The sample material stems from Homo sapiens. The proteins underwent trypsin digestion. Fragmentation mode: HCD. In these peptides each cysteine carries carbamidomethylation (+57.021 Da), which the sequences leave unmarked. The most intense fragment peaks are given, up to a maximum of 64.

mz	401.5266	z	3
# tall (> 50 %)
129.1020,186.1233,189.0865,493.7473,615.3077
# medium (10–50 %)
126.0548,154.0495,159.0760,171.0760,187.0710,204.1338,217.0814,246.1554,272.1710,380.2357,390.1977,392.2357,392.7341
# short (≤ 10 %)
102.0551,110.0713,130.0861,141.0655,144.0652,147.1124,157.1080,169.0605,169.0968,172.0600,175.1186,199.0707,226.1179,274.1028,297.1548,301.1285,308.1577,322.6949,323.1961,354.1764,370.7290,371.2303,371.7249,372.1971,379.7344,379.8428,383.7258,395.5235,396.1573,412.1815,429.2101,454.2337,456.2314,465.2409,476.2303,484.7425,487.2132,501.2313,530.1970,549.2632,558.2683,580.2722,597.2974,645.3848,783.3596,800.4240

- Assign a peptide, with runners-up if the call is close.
  SEGEGKPQGEGK 99%

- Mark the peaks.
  {"imm E": 102.0551, "y1-H2O": 129.1020, "y1-NH3": 130.0861, "y1": 147.1124, "int EG-CO": 159.0760, "int EG-H2O": 169.0605, "y2-H2O": 186.1233, "int EG": 187.0710, "a2": 189.0865, "b2-H2O": 199.0707, "y2": 204.1338, "b2": 217.0814, "int PQ": 226.1179, "b3": 274.1028, "y6²⁺": 308.1577, "y4": 390.1977, "p-H2O³⁺": 395.5235, "int PQGE": 412.1815, "y9-H2O²⁺": 456.2314, "y9²⁺": 465.2409, "y10-H2O²⁺": 484.7425, "y10²⁺": 493.7473, "y5-NH3": 501.2313, "y11-H2O²⁺": 549.2632, "y11²⁺": 558.2683, "y6-H2O": 597.2974, "y6": 615.3077, "y8": 800.4240}

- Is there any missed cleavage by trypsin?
  No missed cleavages.

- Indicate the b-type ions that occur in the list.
  b2 and b3.